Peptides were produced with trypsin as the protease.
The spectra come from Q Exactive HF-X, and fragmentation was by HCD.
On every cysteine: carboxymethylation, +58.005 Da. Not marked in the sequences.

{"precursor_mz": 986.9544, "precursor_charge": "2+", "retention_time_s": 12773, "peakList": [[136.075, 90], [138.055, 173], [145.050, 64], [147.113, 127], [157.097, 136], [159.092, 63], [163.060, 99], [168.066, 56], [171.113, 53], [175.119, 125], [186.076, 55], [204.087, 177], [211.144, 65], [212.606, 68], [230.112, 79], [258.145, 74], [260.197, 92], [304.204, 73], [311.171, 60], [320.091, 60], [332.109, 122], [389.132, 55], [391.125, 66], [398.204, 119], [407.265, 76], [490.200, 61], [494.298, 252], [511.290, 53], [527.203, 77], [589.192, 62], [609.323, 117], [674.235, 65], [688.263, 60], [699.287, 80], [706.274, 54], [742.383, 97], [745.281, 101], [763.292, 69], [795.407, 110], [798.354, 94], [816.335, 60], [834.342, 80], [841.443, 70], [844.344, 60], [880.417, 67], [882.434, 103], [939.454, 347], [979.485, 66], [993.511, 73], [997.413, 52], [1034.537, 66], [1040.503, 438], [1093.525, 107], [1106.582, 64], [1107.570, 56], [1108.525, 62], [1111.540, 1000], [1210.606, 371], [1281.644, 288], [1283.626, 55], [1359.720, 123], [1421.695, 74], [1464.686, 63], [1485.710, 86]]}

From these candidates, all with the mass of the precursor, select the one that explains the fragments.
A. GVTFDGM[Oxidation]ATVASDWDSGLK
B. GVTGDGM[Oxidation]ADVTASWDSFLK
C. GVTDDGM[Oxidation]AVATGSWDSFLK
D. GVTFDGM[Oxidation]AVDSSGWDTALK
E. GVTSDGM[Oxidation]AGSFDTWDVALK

Option C, GVTDDGM[Oxidation]AVATGSWDSFLK.

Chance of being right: 0.99
Explained peaks: y1 = 147.113; b2 = 157.097; immonium W = 159.092; int AV = 171.113; int ATG = 230.112; b3 = 258.145; y2 = 260.197; int DGM[Oxidation] = 320.091; int TDD = 332.109; int TDDG = 389.132; int DGM[Oxidation]A = 391.125; y3 = 407.265; y4 = 494.298; y5 = 609.323; b8-H2O = 745.281; b8 = 763.292; y6 = 795.407; b9-H2O = 844.344; y7 = 882.434; y8 = 939.454; y9 = 1040.503; y10-H2O = 1093.525; y10 = 1111.540; y11 = 1210.606; y12 = 1281.644; y14-CH4SO = 1421.695; y14 = 1485.710